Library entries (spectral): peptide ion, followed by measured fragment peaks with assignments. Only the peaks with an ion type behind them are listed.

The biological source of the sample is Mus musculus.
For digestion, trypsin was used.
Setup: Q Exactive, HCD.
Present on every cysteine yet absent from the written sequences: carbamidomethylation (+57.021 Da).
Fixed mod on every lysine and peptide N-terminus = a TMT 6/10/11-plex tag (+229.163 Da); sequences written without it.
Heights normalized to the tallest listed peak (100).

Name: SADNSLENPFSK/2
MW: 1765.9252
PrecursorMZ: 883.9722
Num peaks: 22
120.0813 5 Imm-F
230.1705 100 intact tag
289.2077 7 a1
317.2024 18 b1
360.2438 6 a2
376.2760 39 y1
388.2401 12 b2
463.3084 29 y2
503.2670 58 b3
610.3777 7 y3
617.3097 14 b4
676.3474 8 a5
686.3311 4 b5-18
704.3424 18 b5
707.4298 44 y4
789.4334 6 a6
817.4244 10 b6
821.4733 13 y5
875.4617 9 precursor-17^2+
946.4689 18 b7
950.5162 7 y6
1060.5109 17 b8
Probability correct: 0.99

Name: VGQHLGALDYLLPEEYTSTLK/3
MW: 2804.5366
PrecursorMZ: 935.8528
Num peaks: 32
110.0718 14 Imm-H
136.0759 9 Imm-Y
199.1080 10 int. PE-28
227.1029 14 int. PE
230.1705 22 intact tag
242.1499 4 int. LGA
326.1927 30 b4^2+
329.2391 3 b1
356.1454 13 int. PEE
357.1763 3 int. GALD
376.2761 29 y1
382.7348 11 b5^2+
386.2609 3 b2
411.2455 37 b6^2+
446.7640 42 b7^2+
486.3236 4 a3
489.3601 15 y2
503.3063 9 b8^2+
514.3192 21 b3
560.8198 100 b9^2+
590.4080 9 y3
623.3838 6 a4
642.3514 16 b10^2+
651.3783 21 b4
677.4409 13 y4
698.8944 3 b11^2+
764.4615 7 b5
778.4876 10 y5
892.5245 3 b7
941.5518 4 y6
1120.6302 4 b9
1296.6888 6 y9
Probability correct: 0.99